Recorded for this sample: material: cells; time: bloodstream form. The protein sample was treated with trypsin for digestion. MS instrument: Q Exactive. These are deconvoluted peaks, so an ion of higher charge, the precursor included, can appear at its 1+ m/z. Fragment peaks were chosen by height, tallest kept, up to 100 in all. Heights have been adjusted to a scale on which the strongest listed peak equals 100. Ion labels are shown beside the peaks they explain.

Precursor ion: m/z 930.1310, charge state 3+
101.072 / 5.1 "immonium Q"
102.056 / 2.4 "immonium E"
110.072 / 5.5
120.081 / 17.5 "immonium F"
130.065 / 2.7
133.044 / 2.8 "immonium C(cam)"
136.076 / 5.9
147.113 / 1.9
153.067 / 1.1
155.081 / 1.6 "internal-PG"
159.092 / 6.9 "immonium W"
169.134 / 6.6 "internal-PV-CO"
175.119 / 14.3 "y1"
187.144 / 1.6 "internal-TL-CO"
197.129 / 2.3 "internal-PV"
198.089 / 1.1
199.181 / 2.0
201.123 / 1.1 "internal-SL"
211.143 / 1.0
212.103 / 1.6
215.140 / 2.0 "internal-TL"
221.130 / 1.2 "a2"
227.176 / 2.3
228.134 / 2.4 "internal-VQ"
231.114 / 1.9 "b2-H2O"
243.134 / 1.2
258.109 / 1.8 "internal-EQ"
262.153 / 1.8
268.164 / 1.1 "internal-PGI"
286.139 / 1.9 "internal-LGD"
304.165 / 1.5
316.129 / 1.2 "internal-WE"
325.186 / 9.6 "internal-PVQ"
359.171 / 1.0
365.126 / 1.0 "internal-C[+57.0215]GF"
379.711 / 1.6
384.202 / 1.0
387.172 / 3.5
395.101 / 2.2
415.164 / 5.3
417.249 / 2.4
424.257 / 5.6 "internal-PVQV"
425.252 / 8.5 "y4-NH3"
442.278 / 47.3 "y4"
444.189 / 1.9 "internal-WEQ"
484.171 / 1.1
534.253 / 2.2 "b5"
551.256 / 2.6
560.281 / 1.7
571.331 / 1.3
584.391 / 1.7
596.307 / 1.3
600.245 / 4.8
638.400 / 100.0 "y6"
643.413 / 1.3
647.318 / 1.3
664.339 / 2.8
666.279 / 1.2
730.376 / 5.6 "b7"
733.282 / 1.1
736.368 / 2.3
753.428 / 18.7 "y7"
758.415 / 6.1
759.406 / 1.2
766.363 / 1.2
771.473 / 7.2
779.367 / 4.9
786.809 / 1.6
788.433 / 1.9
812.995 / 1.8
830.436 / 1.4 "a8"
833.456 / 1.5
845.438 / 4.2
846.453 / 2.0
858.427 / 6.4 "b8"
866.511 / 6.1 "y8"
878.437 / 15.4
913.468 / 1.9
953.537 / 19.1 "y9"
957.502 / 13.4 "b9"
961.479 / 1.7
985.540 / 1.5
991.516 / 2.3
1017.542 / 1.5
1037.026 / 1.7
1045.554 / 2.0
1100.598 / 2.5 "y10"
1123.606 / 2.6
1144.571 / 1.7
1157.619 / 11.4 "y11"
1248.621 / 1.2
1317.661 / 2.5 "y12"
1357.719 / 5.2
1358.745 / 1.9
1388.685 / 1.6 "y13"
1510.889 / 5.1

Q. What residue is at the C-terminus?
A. Arginine, written R.

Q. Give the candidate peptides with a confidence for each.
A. FTLGDPVQVWEQAC[+57.0215]GFSLDPVPGIR
Match confidence: confident

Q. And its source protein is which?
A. Tb-292 membrane associated protein (Tb03.5L5.760, Q580S2), residues 724 to 748.

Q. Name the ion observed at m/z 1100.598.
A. The peak at m/z 1100.598 belongs to y10, i.e. the last 10 residues (FSLDPVPGIR), charge 1+.

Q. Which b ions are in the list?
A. b5, b7, b8 and b9.

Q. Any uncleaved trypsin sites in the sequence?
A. Count: 0.